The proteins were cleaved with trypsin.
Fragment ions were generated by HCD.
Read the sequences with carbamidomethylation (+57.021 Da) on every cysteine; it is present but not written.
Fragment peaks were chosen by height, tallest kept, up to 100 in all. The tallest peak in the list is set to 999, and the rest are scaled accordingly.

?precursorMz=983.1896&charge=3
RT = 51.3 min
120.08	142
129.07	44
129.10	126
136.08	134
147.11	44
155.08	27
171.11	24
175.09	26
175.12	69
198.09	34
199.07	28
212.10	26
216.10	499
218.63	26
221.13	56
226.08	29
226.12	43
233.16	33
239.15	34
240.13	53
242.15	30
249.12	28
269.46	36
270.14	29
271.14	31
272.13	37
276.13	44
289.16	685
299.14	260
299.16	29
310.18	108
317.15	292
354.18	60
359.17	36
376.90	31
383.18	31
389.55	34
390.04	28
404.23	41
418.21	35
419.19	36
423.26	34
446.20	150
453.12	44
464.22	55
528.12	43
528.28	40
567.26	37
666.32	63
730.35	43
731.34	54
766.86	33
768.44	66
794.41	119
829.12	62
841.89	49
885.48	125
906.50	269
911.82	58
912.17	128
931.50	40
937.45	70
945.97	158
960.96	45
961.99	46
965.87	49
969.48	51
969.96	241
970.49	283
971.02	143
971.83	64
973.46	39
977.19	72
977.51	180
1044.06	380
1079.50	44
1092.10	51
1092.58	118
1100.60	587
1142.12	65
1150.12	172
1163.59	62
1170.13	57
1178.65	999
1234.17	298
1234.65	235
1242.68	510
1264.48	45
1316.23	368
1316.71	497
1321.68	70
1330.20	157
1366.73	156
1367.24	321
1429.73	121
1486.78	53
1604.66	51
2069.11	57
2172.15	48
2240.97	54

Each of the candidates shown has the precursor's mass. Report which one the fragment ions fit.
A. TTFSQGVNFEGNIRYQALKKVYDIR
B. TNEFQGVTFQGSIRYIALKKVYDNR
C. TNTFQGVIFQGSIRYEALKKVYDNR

Result: C, TNTFQGVIFQGSIRYEALKKVYDNR. b and y ions matched to peaks: 2 for A, 9 for B and 17 for C.

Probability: 99%
Marked peaks:
1178.65  y20++
289.16  y2+
1100.60  y18++
1242.68  y21++
216.10  b2+
1044.06  y17++
1316.23  y22++
1367.24  y23++ M+1
1234.17  y21-NH3++
317.15  b3+
906.50  y15++
299.14  b3-H2O+
977.51  precursor-NH3+++
1150.12  y19++
1330.20  b23++
1366.73  y23++
446.20  b4-H2O+
120.08  immonium F
136.08  immonium Y
794.41  y6+
977.19  precursor-H2O+++
1321.68  b23-NH3++
175.12  y1+
666.32  y5+
1170.13  y20-NH3++
2069.11  y17-H2O+
221.13  internal-TF-CO
464.22  b4+
731.34  b7-NH3+
1092.10  y18-NH3++
276.13  internal-FQ
730.35  b7-H2O+
567.26  y4+
272.13  y2-NH3+
198.09  b2-H2O+
199.07  b2-NH3+
249.12  internal-TF